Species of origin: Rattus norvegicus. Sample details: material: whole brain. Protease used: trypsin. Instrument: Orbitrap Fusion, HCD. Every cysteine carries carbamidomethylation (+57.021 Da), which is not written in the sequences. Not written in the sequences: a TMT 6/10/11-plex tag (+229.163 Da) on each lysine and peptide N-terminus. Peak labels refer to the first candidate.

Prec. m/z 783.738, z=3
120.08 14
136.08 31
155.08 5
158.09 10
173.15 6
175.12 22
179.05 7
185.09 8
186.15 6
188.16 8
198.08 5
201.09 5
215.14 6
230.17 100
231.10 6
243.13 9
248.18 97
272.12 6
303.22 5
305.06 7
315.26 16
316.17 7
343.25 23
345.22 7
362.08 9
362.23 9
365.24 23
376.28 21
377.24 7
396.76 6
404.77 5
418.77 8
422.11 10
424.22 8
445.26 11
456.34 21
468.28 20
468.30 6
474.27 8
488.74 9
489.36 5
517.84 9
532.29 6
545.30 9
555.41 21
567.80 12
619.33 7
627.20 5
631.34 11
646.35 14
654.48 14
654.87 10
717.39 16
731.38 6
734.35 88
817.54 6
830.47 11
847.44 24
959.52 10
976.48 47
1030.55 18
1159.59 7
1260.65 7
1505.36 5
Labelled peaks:
| m/z | ion |
|---|---|
| 158.09 | y1-NH3 |
| 175.12 | y1 |
| 230.17 | intact tag |
| 272.12 | AEA internal |
| 345.22 | y3 |
| 445.26 | b3 |
| 474.27 | y4 |
| 532.29 | b4 |
| 545.30 | y5 |
| 619.33 | b5 |
| 646.35 | y6 |
| 717.39 | y7 |
| 734.35 | b6 |
| 830.47 | y8 |
| 847.44 | b7 |
| 959.52 | y9 |
| 976.48 | b8 |
| 1030.55 | y10 |
| 1159.59 | y11 |
| 1260.65 | y12 |
Peptide call: GSASSDLELTEAELATAEAVR
Confidence in the match: 99%
Other contenders: none in contention
PTMs: only the fixed ones; Calculated monoisotopic mass: 2348.1910 Da; Share of listed intensity explained: 44%; Backbone bonds with an ion: 17 of 20; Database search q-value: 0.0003; Residues whose order the peaks leave open: G1-A3, A19-V20